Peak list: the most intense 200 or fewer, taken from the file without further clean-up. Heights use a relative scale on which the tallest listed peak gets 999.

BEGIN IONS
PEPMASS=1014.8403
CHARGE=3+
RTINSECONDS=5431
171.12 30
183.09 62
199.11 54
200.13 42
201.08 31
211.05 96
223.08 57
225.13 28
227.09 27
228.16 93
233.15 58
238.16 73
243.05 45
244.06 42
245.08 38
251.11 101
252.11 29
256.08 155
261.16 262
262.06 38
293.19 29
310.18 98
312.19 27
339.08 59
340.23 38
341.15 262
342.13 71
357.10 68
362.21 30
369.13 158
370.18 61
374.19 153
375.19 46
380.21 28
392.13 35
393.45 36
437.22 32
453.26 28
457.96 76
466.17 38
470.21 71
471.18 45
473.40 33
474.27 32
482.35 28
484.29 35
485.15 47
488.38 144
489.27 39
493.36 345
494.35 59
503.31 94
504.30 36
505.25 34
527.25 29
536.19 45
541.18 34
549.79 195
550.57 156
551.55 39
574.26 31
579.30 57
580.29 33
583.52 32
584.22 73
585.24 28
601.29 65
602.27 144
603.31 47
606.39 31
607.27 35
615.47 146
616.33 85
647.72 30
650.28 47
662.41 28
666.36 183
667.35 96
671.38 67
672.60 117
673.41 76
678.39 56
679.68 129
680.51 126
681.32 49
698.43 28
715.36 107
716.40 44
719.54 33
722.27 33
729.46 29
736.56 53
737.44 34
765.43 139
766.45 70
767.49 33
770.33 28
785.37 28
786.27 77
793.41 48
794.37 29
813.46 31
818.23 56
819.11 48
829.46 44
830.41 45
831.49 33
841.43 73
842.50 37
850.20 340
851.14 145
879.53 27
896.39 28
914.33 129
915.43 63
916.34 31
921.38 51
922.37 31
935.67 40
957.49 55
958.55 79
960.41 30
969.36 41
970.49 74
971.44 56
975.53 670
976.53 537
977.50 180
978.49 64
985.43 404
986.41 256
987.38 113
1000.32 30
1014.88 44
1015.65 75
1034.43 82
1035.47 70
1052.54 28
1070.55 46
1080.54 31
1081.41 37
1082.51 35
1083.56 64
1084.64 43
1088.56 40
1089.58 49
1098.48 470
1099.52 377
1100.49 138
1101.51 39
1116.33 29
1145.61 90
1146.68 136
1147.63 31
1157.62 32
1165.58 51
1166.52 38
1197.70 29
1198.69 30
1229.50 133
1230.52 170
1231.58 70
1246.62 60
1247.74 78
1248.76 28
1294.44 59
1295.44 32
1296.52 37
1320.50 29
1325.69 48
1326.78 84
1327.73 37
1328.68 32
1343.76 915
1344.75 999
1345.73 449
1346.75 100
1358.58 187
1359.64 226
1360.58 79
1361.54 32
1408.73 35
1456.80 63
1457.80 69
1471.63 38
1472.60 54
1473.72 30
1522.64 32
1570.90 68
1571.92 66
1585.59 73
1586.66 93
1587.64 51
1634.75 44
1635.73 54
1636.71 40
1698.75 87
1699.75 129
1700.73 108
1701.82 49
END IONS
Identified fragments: 261.16 [y2 +NK]; 374.19 [y3 +L]; 503.31 [y4 +E]; 666.36 [y5 +Y]; 765.43 [y6 +V]; 975.53 [y8 +PI]; 488.38 [y8++]; 1088.56 [y9 +I]; 1145.61 [y10 +G]; 1246.62 [y11 +T]; 1343.76 [y12 +P]; 672.60 [y12++]; 1456.80 [y13 +L]; 1230.52 [y22++]; 251.11 [b2 +HL]; 380.21 [b3 +E]; 437.22 [b4 +G]; 584.22 [b5 +M(+15.99)]; 671.38 [b6 +S]; 786.27 [b7 +D]; 914.33 [b8 +Q]; 985.43 [b9 +A]; 493.36 [b9++]; 1098.48 [b10 +I]; 549.79 [b10++]; 1229.50 [b11 +M]; 615.47 [b11++]; 1358.58 [b12 +E]; 679.68 [b12++]; 1471.63 [b13 +L]; 1586.66 [b14 +N(+0.98)]; 1699.75 [b15 +L]; 850.20 [b15++]; 1034.43 [b19++]; 233.15 [b2-H2O]; 362.21 [b3-H2O]; 896.39 [b8-H2O]; 1326.78 [y12-NH3 or b24-NH3++]; 375.19 [y3 13C]; 504.30 [y4 13C]; 585.24 [b5 13C]; 667.35 [y5 13C]; 766.45 [y6 13C]; 915.43 [b8 13C]; 986.41 [b9 13C]; 1099.52 [b10 13C]; 1457.80 [y13 13C]; 1587.64 [b14 13C]; 1700.73 [b15 13C]
Peptide matches:
#1 HLEGM(+15.99)SDQAIMELN(+0.98)LPTGIPIVYELNK (tentative)
Measured neutral mass: 3041.499 Da

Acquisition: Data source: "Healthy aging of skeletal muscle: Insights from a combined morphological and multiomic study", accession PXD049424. The biological source of the sample is Homo sapiens. The sample: material: skeletal muscle biopsy; clinical group: healthy (no neuromuscular disorder); extract: whole tissue protein lysate, tryptic digest. The digestion used trypsin. Fragmentation was carried out by HCD, with Orbitrap Fusion Lumos as the instrument. Expect fragment mass errors of up to 0.5 m/z.